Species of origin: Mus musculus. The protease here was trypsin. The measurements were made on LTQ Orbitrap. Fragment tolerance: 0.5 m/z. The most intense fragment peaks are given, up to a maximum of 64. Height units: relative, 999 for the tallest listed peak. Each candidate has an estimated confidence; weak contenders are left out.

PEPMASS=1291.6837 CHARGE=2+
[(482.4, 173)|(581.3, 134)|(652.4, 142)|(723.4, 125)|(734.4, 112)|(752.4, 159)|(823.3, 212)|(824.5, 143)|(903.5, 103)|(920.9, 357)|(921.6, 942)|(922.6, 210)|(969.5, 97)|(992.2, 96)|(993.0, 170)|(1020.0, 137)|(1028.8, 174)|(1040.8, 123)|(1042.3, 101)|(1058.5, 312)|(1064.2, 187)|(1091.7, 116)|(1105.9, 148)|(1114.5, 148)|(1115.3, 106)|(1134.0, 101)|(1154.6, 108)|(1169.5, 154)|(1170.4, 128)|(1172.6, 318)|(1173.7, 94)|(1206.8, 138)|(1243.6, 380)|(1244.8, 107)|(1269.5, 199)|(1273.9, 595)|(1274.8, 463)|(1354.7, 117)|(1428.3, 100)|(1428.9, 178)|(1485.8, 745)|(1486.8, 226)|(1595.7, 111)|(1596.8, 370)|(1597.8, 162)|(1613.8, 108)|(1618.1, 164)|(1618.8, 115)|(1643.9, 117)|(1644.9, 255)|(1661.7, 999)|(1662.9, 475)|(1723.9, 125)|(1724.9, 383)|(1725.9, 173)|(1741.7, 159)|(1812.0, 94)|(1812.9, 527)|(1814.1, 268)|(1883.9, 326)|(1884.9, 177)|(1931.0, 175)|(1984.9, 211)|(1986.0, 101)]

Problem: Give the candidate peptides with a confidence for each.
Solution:
  LLQTAATAAQQGGQANHPTAAVVTEK(+6): secure

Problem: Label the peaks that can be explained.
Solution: 482.4 -> y4 | 652.4 -> y6 | 723.4 -> y7 | 921.6 -> y9 | 1058.5 -> y10 | 1172.6 -> y11 | 1243.6 -> y12 | 1428.9 -> y14 | 1485.8 -> y15 | 1613.8 -> y16 | 1812.9 -> y18 | 1883.9 -> y19 | 1984.9 -> y20 | 1028.8 -> y21(2+) | 1064.2 -> y22(2+) | 1114.5 -> y23(2+) | 969.5 -> b10 | 1154.6 -> b12 | 1661.7 -> b17 | 1931.0 -> b20 | 903.5 -> y9-H2O | 1354.7 -> y13-NH3 | 1596.8 -> y16-NH3 | 1723.9 -> y17-H2O | 1724.9 -> y17-NH3 | 752.4 -> b8-H2O | 823.3 -> b9-H2O | 1643.9 -> b17-H2O | 1644.9 -> b17-NH3 | 581.3 -> y5 or b6-NH3 | 922.6 -> y9 isotope | 1173.7 -> y11 isotope | 1244.8 -> y12 isotope | 1486.8 -> y15 isotope | 1597.8 -> y16-NH3 isotope | 1662.9 -> b17 isotope | 1725.9 -> y17-NH3 isotope | 1814.1 -> y18 isotope | 1884.9 -> y19 isotope | 1986.0 -> y20 isotope

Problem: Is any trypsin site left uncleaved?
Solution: The peptide contains none.

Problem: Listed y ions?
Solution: y4, y6, y7, y9, y10, y11, y12, y14, y15, y16, y18, y19, y20, y21, y22 and y23.